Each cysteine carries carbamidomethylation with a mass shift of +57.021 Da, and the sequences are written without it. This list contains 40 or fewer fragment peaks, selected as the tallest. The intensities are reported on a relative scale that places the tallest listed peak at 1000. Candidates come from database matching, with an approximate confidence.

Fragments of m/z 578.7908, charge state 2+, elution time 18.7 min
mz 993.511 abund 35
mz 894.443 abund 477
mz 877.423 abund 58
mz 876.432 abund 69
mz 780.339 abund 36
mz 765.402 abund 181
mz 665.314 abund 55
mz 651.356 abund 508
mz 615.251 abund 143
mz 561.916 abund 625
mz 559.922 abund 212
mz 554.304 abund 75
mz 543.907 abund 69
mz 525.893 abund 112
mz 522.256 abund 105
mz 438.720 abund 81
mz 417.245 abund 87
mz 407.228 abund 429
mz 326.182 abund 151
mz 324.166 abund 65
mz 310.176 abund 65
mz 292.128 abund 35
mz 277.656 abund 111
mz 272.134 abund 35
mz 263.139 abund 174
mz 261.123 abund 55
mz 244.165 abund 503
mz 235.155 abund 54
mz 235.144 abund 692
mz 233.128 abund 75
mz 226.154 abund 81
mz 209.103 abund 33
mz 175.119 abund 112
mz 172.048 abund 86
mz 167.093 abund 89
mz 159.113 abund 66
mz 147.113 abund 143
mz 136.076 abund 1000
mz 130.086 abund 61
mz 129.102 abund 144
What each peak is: imm Y at 136.076 | y_1 at 175.119 | a_2 at 235.144 | b_2 at 263.139 | y_4^2 at 277.656 | y_5^2 at 326.182 | y_3 at 417.245 | y_7-18^2 at 438.720 | y_4 at 554.304 | y_5 at 651.356 | y_6 at 765.402 | y_7-18 at 876.432 | y_7-17 at 877.423 | y_7 at 894.443 | y_8 at 993.511
ID: YVENPHIER
ID confidence: very strong
Modified residues: none
Formula: C51H77N15O16
Calculated monoisotopic mass: 1155.5673 Da
Matched intensity: 53%
Protein: Phosphatidylethanolamine N-methyltransferase (CHO2, P05374)
Precursor neutral mass: 1155.567 Da
Order taken from the database: I7-E8

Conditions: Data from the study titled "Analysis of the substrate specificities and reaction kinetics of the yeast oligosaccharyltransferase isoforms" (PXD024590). The sample was sourced from Saccharomyces cerevisiae. Recorded for this sample: strain: BY4742 derivative; material: purified oligosaccharyltransferase complex; genotype: OST3 complex only (ost6 deletion, OST3 overexpression, OST4-1D4 tag); extract: tryptic peptides, EndoH deglycosylated. The peptides result from digestion with trypsin. The spectra come from Q Exactive, and fragmentation was by HCD.